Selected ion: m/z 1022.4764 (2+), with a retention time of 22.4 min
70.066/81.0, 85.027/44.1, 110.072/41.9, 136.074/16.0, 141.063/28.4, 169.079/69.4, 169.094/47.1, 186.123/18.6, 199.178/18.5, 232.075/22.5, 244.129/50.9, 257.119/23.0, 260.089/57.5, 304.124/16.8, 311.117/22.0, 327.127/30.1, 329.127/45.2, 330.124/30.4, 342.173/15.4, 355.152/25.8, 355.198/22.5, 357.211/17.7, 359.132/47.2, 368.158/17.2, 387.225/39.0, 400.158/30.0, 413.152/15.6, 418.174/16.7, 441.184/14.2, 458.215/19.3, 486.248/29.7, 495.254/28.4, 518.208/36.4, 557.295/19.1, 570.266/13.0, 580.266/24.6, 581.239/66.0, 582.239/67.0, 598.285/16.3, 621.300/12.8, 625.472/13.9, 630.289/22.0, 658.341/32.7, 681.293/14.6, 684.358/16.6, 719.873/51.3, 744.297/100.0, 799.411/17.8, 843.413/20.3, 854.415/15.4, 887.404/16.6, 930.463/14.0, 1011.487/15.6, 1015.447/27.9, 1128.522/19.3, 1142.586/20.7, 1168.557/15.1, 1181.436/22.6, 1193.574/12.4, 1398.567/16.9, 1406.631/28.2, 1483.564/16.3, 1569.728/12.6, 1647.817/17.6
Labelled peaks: 413.152 [y3], 581.239 [y5], 744.297 [y6], 1015.447 [y9], 843.413 [b9], 1142.586 [b11], 1011.487 [b10-H2O], 70.066 [immonium P], 136.074 [immonium Y]
Rank 1: AAIEMAAANWIASYPAC[+57.0215]AY
Conf.: 40%
Measured neutral mass: 2042.938 Da

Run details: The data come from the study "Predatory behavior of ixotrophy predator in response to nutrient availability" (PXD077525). Sample organism: Saprospira sp. CCB-QB6. The study examines how the marine filamentous predatory bacterium Saprospira sp. CCB-QB6, which preys on Vibrio parahaemolyticus, adapts its secreted proteins to nutrient availability. Secretomes from axenic cultures grown under low-nutrient conditions (where predation occurs) and high-nutrient conditions (where it does not) were compared by shotgun proteomics, with three replicates each. Culture supernatant after 9 h, filtered 0.22 µm, concentrated with 3 kDa ultrafiltration; about 35 µg protein run briefly into SDS-PAGE, whole lane excised, in-gel digestion; Agilent 1290 UHPLC with 6550 iFunnel Q-TOF, positive ion mode. Recorded for this sample: strain: CCB-QB6; material: culture supernatant (secreted proteins); medium: low-nutrient; time: 9 h. The protease used was trypsin. Mass spectrometer: 6550 iFunnel Q-TOF LC/MS. Fragmentation method: CID.